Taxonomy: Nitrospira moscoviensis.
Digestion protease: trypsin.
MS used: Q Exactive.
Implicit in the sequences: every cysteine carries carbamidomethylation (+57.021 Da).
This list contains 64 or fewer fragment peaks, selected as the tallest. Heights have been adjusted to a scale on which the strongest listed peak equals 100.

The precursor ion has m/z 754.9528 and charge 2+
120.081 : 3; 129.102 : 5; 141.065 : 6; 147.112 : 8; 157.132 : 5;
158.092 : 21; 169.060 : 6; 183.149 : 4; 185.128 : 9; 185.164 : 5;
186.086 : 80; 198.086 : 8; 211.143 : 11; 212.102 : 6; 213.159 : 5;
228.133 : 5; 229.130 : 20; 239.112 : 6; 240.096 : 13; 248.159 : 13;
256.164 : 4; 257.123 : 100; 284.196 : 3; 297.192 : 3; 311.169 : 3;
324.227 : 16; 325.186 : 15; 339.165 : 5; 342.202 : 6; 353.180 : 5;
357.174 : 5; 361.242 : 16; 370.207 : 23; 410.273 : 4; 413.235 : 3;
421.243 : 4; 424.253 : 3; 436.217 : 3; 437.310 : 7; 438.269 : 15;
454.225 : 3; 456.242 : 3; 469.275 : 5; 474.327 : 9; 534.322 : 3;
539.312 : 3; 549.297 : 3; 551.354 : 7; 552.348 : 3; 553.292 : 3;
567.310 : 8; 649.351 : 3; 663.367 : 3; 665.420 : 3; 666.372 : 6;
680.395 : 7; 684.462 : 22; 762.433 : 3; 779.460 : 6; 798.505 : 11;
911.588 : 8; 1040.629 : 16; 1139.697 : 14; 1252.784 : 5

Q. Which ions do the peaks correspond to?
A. 129.10 [y1-H2O], 147.11 [y1], 157.13 [internal AL-CO], 158.09 [a2], 169.06 [b2-NH3], 183.15 [internal PL-CO], 185.13 [internal AL], 185.16 [internal LV-CO], 186.09 [b2], 211.14 [internal PL], 212.10 [internal NP], 213.16 [internal LV], 228.13 [internal IN], 229.13 [a3], 239.11 [b3-H2O], 240.10 [b3-NH3], 248.16 [y2], 256.16 [internal AAL], 257.12 [b3], 284.20 [internal ALV], 324.23 [internal PLI], 325.19 [internal INP], 339.17 [internal EIN-H2O], 342.20 [internal LVE], 353.18 [b4-NH3], 357.17 [internal EIN], 361.24 [y3], 370.21 [b4], 413.24 [internal ALVE], 437.31 [internal PLII], 438.27 [internal INPL], 454.23 [internal EINP], 456.24 [internal VEIN], 469.28 [b5], 474.33 [y4], 684.46 [y6], 798.51 [y7], 911.59 [y8], 1040.63 [y9], 1139.70 [y10], 1252.78 [y11]

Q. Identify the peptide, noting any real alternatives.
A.
* NAALVEINPLIITK | secure, 99%

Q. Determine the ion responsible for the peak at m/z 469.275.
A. Identity of m/z 469.275: b5 - the first 5 residues (NAALV), charge 1+.

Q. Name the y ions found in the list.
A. y1, y2, y3, y4, y6, y7, y8, y9, y10 and y11.